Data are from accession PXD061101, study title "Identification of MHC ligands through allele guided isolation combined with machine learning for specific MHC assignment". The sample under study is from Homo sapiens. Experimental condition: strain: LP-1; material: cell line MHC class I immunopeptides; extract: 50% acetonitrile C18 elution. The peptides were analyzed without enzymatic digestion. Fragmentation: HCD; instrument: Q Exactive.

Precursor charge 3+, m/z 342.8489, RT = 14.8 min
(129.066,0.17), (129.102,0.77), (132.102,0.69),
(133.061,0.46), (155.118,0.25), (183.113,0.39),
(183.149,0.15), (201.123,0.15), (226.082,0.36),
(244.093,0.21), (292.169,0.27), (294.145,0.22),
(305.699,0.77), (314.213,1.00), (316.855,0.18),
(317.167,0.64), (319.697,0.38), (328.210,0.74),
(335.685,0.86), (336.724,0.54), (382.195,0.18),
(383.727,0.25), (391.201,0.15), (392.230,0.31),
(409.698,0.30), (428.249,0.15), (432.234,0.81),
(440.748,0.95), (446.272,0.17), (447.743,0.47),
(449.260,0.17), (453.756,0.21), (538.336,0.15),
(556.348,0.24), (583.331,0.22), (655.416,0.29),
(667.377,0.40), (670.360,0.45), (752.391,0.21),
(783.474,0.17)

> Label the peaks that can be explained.
y_1 132.102, y_2-H2O 201.123, b_2-H2O 226.082, b_2 244.093, y_5++ 292.169, y_6++ 335.685, y_7++ 392.230, y_4 446.272, y_8-NH3++ 447.743, y_5 583.331, y_6 670.360

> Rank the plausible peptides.
DQISHRASL (secure, 99%)